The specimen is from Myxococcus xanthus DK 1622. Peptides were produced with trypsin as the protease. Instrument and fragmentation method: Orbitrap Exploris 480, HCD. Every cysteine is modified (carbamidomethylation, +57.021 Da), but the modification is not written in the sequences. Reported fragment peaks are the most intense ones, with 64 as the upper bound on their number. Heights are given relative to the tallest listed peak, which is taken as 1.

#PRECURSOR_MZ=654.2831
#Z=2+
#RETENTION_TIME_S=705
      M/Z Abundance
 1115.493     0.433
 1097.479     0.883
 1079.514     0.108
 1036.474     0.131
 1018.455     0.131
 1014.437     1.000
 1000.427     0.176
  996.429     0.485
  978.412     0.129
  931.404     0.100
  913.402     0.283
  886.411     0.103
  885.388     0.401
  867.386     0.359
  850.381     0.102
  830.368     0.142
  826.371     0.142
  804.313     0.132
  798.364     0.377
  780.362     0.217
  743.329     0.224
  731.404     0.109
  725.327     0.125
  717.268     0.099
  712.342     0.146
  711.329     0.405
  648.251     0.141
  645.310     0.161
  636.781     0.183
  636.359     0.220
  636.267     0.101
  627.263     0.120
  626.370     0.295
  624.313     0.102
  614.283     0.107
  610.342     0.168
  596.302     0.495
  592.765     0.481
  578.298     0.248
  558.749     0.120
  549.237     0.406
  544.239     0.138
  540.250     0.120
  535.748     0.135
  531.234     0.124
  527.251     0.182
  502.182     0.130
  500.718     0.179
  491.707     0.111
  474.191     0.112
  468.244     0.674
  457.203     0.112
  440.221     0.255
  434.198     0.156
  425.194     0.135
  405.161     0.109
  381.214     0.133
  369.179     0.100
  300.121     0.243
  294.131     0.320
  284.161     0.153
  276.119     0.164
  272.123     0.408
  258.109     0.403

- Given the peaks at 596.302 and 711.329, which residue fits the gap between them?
  The residue mass of aspartate (D) is 115.027, which matches the gap of 115.027.

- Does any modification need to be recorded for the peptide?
  No, none to report.

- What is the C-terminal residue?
  Serine, S.

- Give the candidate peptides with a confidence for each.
  SPSPVGADSSETSS (99%)

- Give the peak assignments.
  294.13 [y3 +TSS], 272.12 [b3 +SPS], 369.18 [b4 +P], 468.24 [b5 +V], 596.30 [b7 +GA], 711.33 [b8 +D], 798.36 [b9 +S], 885.39 [b10 +S], 1014.44 [b11 +E], 1115.49 [b12 +T], 276.12 [y3-H2O], 405.16 [y4-H2O], 578.30 [b7-H2O], 780.36 [b9-H2O], 867.39 [b10-H2O], 996.43 [b11-H2O], 1097.48 [b12-H2O], 284.16 [internal SPV], 381.21 [internal PSPV]

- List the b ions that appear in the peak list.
  b3, b4, b5, b7, b8, b9, b10, b11 and b12.

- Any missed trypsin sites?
  It has none.

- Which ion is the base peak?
  m/z 1014.437: b11, the first 11 residues (SPSPVGADSSE), charge 1+.